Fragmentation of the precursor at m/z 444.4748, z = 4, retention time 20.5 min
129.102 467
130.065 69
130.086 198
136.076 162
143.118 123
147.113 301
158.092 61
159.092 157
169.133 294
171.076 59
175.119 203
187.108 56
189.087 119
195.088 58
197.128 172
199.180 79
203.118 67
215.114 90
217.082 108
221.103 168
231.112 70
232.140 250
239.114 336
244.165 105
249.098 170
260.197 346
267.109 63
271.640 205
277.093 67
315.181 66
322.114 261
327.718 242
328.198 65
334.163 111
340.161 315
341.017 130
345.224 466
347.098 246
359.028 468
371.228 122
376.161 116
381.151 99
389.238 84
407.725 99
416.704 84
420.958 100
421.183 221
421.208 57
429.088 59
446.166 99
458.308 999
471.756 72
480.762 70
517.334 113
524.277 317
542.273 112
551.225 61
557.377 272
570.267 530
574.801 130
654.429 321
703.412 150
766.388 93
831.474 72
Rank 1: NEHVFTSEQWKEIK
Est. probability: 99%
Modified residues: none | Chemical formula: C80H119N21O25 | Mass error: +0.8 ppm | Intensity explained: 24% | Bonds covered: 10 of 13 | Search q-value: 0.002 | From protein: Exported protein (VSAL_II0968, B6ESN1) | Protein positions: 20-33 | Organism: Aliivibrio salmonicida | Neutral mass: 1773.870 Da | Residues whose order the peaks leave open: N1-H3, V4-F5
Fragment matches:
129.102: y1-H2O
130.086: y1-NH3
147.113: y1
159.092: immonium W
260.197: y2
371.228: y3-H2O
381.151: b3
389.238: y3
407.725: y6-NH3²⁺
471.756: y7-H2O²⁺
480.762: y7²⁺
517.334: y4
524.277: y8²⁺
574.801: y9²⁺
703.412: y5
831.474: y6

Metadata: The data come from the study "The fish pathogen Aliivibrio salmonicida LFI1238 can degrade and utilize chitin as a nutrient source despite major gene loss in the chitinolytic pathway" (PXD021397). Taxon: Aliivibrio salmonicida LFI1238. Digested with trypsin. The instrument in this experiment was Q Exactive; ions were fragmented by HCD.